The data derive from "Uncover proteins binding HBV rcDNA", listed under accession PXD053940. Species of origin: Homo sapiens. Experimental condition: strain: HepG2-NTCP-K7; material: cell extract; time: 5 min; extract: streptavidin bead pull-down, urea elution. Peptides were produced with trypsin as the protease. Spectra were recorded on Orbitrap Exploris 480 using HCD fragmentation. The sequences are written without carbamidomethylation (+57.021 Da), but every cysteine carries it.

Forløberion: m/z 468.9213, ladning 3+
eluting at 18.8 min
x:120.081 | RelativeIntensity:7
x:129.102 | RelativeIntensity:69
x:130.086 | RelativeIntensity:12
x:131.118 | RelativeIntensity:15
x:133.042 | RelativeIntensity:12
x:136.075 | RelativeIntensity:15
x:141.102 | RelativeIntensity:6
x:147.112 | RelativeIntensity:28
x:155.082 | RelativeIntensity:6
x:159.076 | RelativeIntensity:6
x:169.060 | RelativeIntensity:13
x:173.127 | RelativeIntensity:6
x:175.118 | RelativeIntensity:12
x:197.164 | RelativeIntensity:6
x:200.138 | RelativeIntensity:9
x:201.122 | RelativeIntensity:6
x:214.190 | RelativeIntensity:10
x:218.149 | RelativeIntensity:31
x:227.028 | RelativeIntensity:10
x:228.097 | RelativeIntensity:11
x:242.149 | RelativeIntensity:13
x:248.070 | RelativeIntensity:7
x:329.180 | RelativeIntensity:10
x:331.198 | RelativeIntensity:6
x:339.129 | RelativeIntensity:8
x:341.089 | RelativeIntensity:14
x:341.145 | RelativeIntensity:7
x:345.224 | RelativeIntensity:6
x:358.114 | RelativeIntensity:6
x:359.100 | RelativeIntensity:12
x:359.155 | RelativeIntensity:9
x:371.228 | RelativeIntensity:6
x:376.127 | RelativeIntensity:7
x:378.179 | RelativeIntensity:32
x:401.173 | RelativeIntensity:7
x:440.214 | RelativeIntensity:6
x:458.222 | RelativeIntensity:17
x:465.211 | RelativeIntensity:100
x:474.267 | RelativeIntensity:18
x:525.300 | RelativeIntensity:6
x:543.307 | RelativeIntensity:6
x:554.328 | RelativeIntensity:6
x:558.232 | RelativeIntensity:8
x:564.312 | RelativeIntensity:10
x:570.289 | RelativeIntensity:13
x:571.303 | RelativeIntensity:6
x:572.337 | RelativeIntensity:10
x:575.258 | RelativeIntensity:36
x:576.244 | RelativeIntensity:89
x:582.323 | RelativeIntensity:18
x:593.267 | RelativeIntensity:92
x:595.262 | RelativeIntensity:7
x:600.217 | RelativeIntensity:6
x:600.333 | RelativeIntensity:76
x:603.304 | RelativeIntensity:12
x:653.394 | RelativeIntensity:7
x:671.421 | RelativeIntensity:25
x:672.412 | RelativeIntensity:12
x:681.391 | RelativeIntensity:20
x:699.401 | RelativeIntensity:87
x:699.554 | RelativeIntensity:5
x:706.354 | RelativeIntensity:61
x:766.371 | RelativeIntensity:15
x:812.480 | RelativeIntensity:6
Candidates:
1. KIEATGVIQSCAK 0.99
Mods: only the fixed ones; Monoisotopic mass: 1403.7443 Da; Precursor mass error: -1.5 ppm; Bond coverage: 9 of 12; From protein: Pericentriolar material 1 protein (PCM1, Q15154); Residues: 1707-1719; Organism: Homo sapiens; Order taken from the database: K1-E3, A4-T5
Fragment assignments: 465.211 -> y4; 593.267 -> y5; 576.244 -> y5-17; 699.401 -> b7; 600.333 -> b6; 129.102 -> y1-18; 706.354 -> y6; 575.258 -> y5-18; 378.179 -> y3; 218.149 -> y2; 147.112 -> y1; 681.391 -> b7-18; 582.323 -> b6-18; 242.149 -> int IQ; 130.086 -> y1-17; 133.042 -> Imm-C(cam); 329.180 -> int IQS; 572.337 -> a6; 214.190 -> a2; 359.155 -> int EATG; 200.138 -> y2-18; 248.070 -> int SC; 376.127 -> int QSC; 543.307 -> b5; 159.076 -> int TG; 371.228 -> b3; 525.300 -> b5-18; 358.114 -> int QSC-18; 201.122 -> y2-17; 812.480 -> b8